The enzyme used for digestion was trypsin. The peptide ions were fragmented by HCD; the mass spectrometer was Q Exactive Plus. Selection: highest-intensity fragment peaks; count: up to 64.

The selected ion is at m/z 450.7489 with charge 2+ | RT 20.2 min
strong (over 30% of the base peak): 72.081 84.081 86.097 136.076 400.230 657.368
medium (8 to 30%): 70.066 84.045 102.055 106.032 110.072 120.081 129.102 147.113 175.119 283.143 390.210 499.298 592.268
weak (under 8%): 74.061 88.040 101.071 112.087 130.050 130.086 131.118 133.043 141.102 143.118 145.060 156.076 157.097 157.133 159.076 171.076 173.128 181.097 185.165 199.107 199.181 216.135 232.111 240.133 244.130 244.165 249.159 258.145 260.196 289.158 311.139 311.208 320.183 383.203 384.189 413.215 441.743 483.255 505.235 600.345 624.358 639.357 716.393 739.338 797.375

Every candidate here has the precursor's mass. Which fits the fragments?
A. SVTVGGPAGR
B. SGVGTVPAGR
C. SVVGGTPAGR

Which one? B, SGVGTVPAGR. Ion matches (b and y): 2 for A, 7 for B and 2 for C.

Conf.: confident, 99%
Marked peaks:
175.119  y_1+
400.230  y_4+
499.298  y_5+
600.345  y_6+
657.368  y_7+
145.060  b_2+
244.130  b_3+
383.203  y_4-NH3+
639.357  y_7-H2O+
320.183  y_7-H2O++
283.143  b_4-H2O+
384.189  b_5-H2O+
483.255  b_6-H2O+
216.135  a_3+
441.743  p-H2O++
129.102  int GV-CO
157.097  int GV
159.076  int GT
240.133  int VGT-H2O
258.145  int VGT
70.066  imm. P
72.081  imm. V
74.061  imm. T
112.087  imm. R-NH3